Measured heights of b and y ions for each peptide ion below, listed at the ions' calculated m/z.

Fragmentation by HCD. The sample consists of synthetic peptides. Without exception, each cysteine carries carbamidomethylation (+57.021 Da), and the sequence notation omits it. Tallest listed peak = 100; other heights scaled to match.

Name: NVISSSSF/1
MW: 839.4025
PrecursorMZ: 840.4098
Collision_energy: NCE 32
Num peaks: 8
166.086 7 y1
214.119 100 b2
253.118 18 y2
327.203 47 b3
340.150 8 y3
414.235 11 b4
588.299 5 b6
627.298 6 y6

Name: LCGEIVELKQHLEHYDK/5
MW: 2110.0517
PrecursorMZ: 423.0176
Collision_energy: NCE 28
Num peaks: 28
147.113 33 y1
262.140 25 y2
274.122 51 b2
281.635 7 y4^2
331.143 23 b3
399.872 7 y9^3
402.698 16 y6^2
425.203 29 y3
437.567 34 y10^3
460.186 100 b4
471.227 18 y7^2
480.581 15 y11^3
513.604 41 y12^3
535.257 11 y8^2
551.298 10 y13^3
562.262 26 y4
573.270 30 b5
594.312 3 y14^3
599.304 40 y9^2
613.320 5 y15^3
655.846 44 y10^2
691.305 26 y5
720.367 38 y11^2
769.902 19 y12^2
804.389 16 y6
826.444 1 y13^2
941.448 12 y7
1069.506 5 y8

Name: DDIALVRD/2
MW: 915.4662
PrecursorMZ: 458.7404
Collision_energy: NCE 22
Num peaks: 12
134.045 2 y1
231.061 21 b2
290.146 8 y2
343.713 12 y6^2
344.145 28 b3
389.214 24 y3
392.222 2 b7^2
415.182 17 b4
502.298 44 y4
528.266 4 b5
573.336 100 y5
686.420 15 y6

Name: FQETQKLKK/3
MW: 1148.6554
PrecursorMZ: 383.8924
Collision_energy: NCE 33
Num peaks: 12
147.113 100 y1
275.208 69 y2
276.134 30 b2
373.250 15 y6^2
388.292 47 y3
405.177 7 b3
437.771 8 y7^2
501.801 6 y8^2
516.387 42 y4
644.445 15 y5
745.493 30 y6
874.536 9 y7

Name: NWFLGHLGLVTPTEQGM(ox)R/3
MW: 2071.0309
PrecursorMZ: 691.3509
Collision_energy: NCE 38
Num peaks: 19
175.119 31 y1
301.130 74 b2
379.176 20 y3
417.692 51 y7^2
448.198 49 b3
468.216 11 y8^2
507.234 31 y4
636.277 34 y5
737.325 49 y6
755.362 26 b6
834.377 100 y7
868.446 17 b7
925.468 51 b8
935.425 29 y8
1034.494 11 y9
1038.552 46 b9
1137.620 11 b10
1204.599 11 y11
1317.683 3 y12